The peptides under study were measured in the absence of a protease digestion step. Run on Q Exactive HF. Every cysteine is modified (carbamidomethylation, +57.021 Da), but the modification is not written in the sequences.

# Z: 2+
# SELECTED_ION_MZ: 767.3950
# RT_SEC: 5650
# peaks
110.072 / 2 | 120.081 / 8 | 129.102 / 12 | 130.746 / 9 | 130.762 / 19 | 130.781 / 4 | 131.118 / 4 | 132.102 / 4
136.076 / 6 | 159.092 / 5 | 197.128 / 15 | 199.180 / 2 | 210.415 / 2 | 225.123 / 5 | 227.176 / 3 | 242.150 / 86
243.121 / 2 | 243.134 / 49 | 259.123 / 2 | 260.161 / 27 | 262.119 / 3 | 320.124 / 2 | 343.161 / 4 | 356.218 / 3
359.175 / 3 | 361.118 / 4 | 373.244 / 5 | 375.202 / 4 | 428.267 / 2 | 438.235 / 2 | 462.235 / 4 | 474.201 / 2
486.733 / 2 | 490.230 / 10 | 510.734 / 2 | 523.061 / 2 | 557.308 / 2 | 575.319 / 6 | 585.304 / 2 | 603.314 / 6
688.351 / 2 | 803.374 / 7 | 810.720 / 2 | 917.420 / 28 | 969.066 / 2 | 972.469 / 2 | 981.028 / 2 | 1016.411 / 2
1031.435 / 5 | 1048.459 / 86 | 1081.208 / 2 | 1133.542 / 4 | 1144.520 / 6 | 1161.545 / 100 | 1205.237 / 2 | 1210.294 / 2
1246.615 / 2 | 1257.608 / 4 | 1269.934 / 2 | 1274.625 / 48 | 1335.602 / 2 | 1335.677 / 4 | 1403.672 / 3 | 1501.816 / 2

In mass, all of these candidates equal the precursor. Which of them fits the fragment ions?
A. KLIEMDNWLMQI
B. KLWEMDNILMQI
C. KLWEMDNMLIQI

KLWEMDNMLIQI, listed as C.

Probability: 0.99
Fragment matches: 1161.545 b(9) | 242.150 y(2)-H2O | 1048.459 b(8) | 243.134 y(2)-NH3 | 1274.625 b(10) | 917.420 b(7) | 260.161 y(2) | 803.374 b(6) | 1144.520 b(9)-NH3 | 373.244 y(3) | 1031.435 b(8)-NH3 | 159.092 immonium W | 361.118 int. MDN | 1257.608 b(10)-NH3 | 132.102 y(1) | 1133.542 a(9) | 356.218 y(3)-NH3 | 359.175 int. NML | 227.176 int. LI | 474.201 int. DNML | 688.351 b(5) | 199.180 int. LI-CO | 428.267 b(3) | 557.308 b(4)